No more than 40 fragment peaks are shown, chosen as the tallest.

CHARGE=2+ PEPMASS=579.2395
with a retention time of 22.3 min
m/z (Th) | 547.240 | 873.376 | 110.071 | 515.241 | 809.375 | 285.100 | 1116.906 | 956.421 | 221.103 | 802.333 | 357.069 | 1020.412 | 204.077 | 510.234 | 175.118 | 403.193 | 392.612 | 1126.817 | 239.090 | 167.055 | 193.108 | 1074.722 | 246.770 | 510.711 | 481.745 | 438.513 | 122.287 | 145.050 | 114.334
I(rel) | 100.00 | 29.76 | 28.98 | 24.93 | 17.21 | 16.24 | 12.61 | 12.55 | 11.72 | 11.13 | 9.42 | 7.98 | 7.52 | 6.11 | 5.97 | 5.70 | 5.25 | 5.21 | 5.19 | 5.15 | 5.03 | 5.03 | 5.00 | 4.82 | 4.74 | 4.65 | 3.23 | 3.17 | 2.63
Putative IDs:
#1 HM(+15.99)AYETM(+15.99)SR: 99%
Modifications: oxidation on M2 and oxidation on M7
Precursor mass error: +0.3 ppm
Share of listed intensity explained: 65%
Backbone bonds with an ion: 5 of 8
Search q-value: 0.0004
Observed mass: 1156.464 Da
Order not fixed by the main ion series: Y4-E5, T6-S8
Interpreted peaks: 110.071 (imm H), 175.118 (y1), 221.103 (b2-CH4SO), 285.100 (b2), 510.234 (y4), 510.711 (y8++), 547.240 (parent-CH4SO++), 802.333 (y6), 809.375 (y7-CH4SO), 873.376 (y7), 1020.412 (y8)

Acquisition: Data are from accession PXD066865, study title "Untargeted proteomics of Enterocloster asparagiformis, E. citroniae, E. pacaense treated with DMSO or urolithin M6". Recorded for this sample: material: cell lysate; treatment: vehicle (DMSO); time: 4 h. The digesting enzyme was trypsin. MS instrument: Orbitrap Fusion.